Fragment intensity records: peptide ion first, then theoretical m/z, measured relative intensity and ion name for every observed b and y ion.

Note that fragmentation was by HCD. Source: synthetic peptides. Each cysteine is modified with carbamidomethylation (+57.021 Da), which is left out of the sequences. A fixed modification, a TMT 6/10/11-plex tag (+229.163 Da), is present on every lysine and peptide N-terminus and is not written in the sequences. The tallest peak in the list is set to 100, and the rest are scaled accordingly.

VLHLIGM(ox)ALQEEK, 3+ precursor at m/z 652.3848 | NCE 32
	[505.318,100] [y2]
	[540.826,75] [b8^2]
	[762.419,67] [y4]
	[634.361,58] [y3]
	[579.382,44] [b3]
	[290.194,41] [b3^2]
	[346.736,39] [b4^2]
	[431.789,39] [b6^2]
	[692.466,26] [b4]
	[875.504,26] [y5]
	[376.276,25] [y1]
	[805.550,17] [b5]
	[946.541,14] [y6]
	[403.279,13] [b5^2]
	[442.323,13] [b2]
	[597.367,13] [b9^2]
	[661.397,9] [b10^2]
	[1150.598,8] [y8]
	[862.571,7] [b6]
	[329.239,4] [b1]
	[725.918,4] [b11^2]
	[381.713,3] [y4^2]
	[1009.607,3] [b7]
	[1080.644,3] [b8]
	[438.255,2] [y5^2]
	[1193.728,2] [b9]
	[790.439,1] [b12^2]
	[1093.576,1] [y7]
	[1263.682,1] [y9]

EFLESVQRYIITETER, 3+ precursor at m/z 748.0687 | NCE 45
	[175.119,100] [y1]
	[748.408,95] [b4]
	[506.281,58] [b2]
	[359.213,49] [b1]
	[835.440,47] [b5]
	[619.365,44] [b3]
	[405.209,29] [y3]
	[1024.531,23] [y8]
	[609.838,22] [b8^2]
	[635.299,21] [y5]
	[861.468,17] [y7]
	[747.911,16] [b10^2]
	[203.108,14] [y3^2]
	[304.162,11] [y2]
	[691.369,11] [b9^2]
	[934.508,11] [b6]
	[1062.567,11] [b7]
	[534.252,8] [y4]
	[804.453,5] [b11^2]
	[1034.544,4] [b15^2]
	[854.977,3] [b12^2]
	[919.498,3] [b13^2]
	[590.820,2] [y9^2]
	[942.497,2] [y15^2]

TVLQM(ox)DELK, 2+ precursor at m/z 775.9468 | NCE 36
	[430.286,100] [b2]
	[543.370,89] [b3]
	[331.218,86] [b1]
	[618.402,86] [y3]
	[376.276,71] [y1]
	[671.429,64] [b4]
	[489.360,46] [y2]
	[733.429,39] [y4]
	[933.491,11] [b6]
	[1008.523,11] [y6]
	[1121.607,11] [y7]
	[880.465,7] [y5]
	[1062.534,7] [b7]
	[1175.618,7] [b8]
	[1220.676,4] [y8]

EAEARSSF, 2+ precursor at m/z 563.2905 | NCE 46
	[559.292,100] [b3]
	[430.250,43] [b2]
	[567.289,39] [y5]
	[359.213,38] [b1]
	[630.330,30] [b4]
	[166.086,27] [y1]
	[767.368,20] [y7]
	[253.118,11] [y2]
	[393.719,10] [b5^2]
	[480.751,6] [b7^2]
	[496.251,4] [y4]
	[696.331,4] [y6]
	[437.235,2] [b6^2]

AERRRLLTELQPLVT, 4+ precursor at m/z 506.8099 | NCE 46
	[452.275,100] [b9^3]
	[532.656,68] [b11^3]
	[489.970,52] [b10^3]
	[120.066,40] [y1]
	[677.909,38] [b9^2]
	[734.451,24] [b10^2]
	[430.250,22] [b2]
	[798.481,14] [b11^2]
	[219.134,11] [y2]
	[301.207,8] [b1]
	[409.261,7] [b8^3]
	[429.271,7] [y4]
	[506.322,5] [b6^2]
	[613.388,5] [b8^2]
	[293.679,4] [b3^2]
	[532.330,4] [y13^3]
	[586.351,4] [b3]
	[449.780,3] [b5^2]
	[562.864,3] [b7^2]
	[565.007,3] [b12^3]
	[575.344,3] [y14^3]
	[248.156,2] [b4^3]
	[371.730,2] [b4^2]
	[480.296,2] [y12^3]

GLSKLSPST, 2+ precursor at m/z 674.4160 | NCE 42
	[522.845,100] [b6^2]
	[479.328,70] [b5^2]
	[422.786,69] [b4^2]
	[487.308,52] [b3]
	[287.192,51] [b1]
	[400.276,49] [b2]
	[844.566,37] [b4]
	[304.150,24] [y3]
	[614.887,22] [b8^2]
	[957.650,16] [b5]
	[948.556,15] [y7]
	[1044.682,14] [b6]
	[207.098,9] [y2]
	[391.182,7] [y4]
	[1061.640,5] [y8]
	[571.371,4] [b7^2]
	[120.066,3] [y1]

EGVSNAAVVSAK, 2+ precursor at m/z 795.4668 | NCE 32
	[534.345,100] [y3]
	[633.413,78] [y4]
	[957.520,72] [b8]
	[858.452,71] [b7]
	[515.303,62] [b3]
	[376.276,58] [y1]
	[1056.589,56] [b9]
	[359.213,50] [b1]
	[1075.631,46] [y9]
	[803.519,45] [y6]
	[716.378,42] [b5]
	[732.482,42] [y5]
	[447.313,40] [y2]
	[416.234,29] [b2]
	[602.335,27] [b4]
	[874.556,26] [y7]
	[1231.721,26] [y11]
	[1143.621,19] [b10]
	[988.599,17] [y8]
	[1214.658,14] [b11]
	[1174.699,6] [y10]

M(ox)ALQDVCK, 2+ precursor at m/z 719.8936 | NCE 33
	[635.375,100] [y3]
	[536.306,48] [y2]
	[376.276,42] [y1]
	[750.402,40] [y4]
	[377.206,37] [b1]
	[1062.582,30] [y7]
	[804.412,29] [b5]
	[878.460,29] [y5]
	[561.327,23] [b3]
	[991.544,23] [y6]
	[689.385,21] [b4]
	[448.243,20] [b2]
	[903.481,6] [b6]

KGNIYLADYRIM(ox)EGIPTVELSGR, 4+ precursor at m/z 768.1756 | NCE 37
	[667.398,100] [b8^2]
	[858.468,26] [y8]
	[868.954,26] [y15^2]
	[517.824,24] [b5^2]
	[379.750,18] [b3^2]
	[436.292,15] [b4^2]
	[574.366,14] [b6^2]
	[432.257,12] [y4]
	[609.884,11] [b7^2]
	[175.119,10] [y1]
	[660.367,8] [y6]
	[1028.573,8] [y10]
	[429.738,6] [y8^2]
	[551.656,5] [b10^3]
	[761.415,5] [y7]
	[561.299,4] [y5]
	[700.383,4] [b14^3]
	[294.218,3] [b1^2]
	[319.172,3] [y3]
	[738.078,3] [b15^3]
	[748.929,3] [b9^2]
	[232.140,2] [y2]
	[587.428,2] [b1]
	[758.492,2] [b3]
	[787.422,2] [y14^2]
	[804.112,2] [b17^3]
	[809.418,2] [y21^3]
	[1106.614,2] [b15^2]
	[1157.616,2] [y11]
	[322.728,1] [b2^2]
	[871.577,1] [b4]

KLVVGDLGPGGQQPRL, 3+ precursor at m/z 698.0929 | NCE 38
	[535.852,100] [b6^2]
	[400.294,59] [b3^2]
	[350.760,41] [b2^2]
	[909.490,22] [y9]
	[294.218,19] [b1^2]
	[620.905,19] [b8^2]
	[449.828,17] [b4^2]
	[1022.574,15] [y10]
	[852.469,14] [y8]
	[385.256,12] [y3]
	[426.738,10] [y8^2]
	[592.394,10] [b7^2]
	[755.416,10] [y7]
	[1194.623,8] [y12]
	[478.339,7] [b5^2]
	[587.428,7] [b1]
	[1070.697,7] [b6]
	[1293.691,6] [y13]
	[700.512,5] [b2]
	[799.581,5] [b3]
	[513.314,4] [y4]
	[455.249,3] [y9^2]
	[697.942,3] [b10^2]
	[898.649,3] [b4]
	[1240.803,3] [b8]
	[641.373,2] [y5]
	[726.453,2] [b11^2]
	[790.482,2] [b12^2]
	[1137.601,2] [y11]
	[1183.781,2] [b7]
	[1392.759,2] [y14]
	[854.512,1] [b13^2]
	[955.670,1] [b5]
	[1505.844,1] [y15]

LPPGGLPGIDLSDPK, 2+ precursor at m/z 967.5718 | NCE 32
	[473.328,100] [y2]
	[796.448,65] [y14^2]
	[343.254,33] [b1]
	[1461.815,17] [b13]
	[1170.657,10] [y9]
	[764.487,9] [b6]
	[1591.889,9] [y14]
	[788.472,6] [y5]
	[376.276,4] [y1]
	[440.307,4] [b2]
	[1146.672,4] [b10]
	[585.832,3] [y9^2]
	[747.922,3] [y13^2]
	[903.498,3] [y6]
	[1494.837,3] [y13]
	[588.355,2] [y3]
	[651.403,2] [b5]
	[675.387,2] [y4]
	[1397.784,2] [y12]
	[1031.645,1] [b9]